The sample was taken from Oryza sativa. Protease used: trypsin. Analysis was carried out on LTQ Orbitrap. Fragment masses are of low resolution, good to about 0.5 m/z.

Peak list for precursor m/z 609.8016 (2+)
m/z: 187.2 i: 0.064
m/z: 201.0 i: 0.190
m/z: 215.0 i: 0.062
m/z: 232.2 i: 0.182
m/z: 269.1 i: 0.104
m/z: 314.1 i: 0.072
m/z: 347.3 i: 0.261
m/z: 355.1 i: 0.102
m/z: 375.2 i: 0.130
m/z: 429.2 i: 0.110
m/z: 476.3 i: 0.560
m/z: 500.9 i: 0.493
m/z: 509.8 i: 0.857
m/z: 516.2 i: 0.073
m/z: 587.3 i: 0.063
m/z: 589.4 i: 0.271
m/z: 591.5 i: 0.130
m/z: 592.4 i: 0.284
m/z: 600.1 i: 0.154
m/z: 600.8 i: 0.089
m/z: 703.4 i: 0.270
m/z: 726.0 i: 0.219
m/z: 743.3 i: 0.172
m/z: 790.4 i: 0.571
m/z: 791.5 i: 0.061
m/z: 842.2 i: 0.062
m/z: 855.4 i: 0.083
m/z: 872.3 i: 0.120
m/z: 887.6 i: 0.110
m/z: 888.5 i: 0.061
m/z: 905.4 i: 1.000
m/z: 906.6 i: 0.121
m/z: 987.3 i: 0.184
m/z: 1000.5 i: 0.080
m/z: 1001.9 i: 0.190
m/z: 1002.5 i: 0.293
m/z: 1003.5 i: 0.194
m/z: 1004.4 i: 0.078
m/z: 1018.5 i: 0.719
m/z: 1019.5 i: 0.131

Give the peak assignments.
y2+ +GR 232.2 | y3+ +D 347.3 | y4+ +E 476.3 | y5+ +L 589.4 | y6+ +N 703.4 | y7+ +S 790.4 | y8+ +D 905.4 | y9+ +L 1018.5 | y9++ 509.8 | b2+ +SL 201.0 | b3+ +L 314.1 | b4+ +D 429.2 | b5+ +S 516.2 | b7+ +NL 743.3 | b8+ +E 872.3 | b9+ +D 987.3 | y2-NH3+ 215.0 | y9-H2O+ 1000.5 | y9-H2O++ 500.9 | b8-NH3+ 855.4 | parent-H2O++ 600.8 | y7+ isotope 791.5 | y8+ isotope 906.6 | y9+ isotope 1019.5

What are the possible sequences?
- SLLDSNLEDGR	99%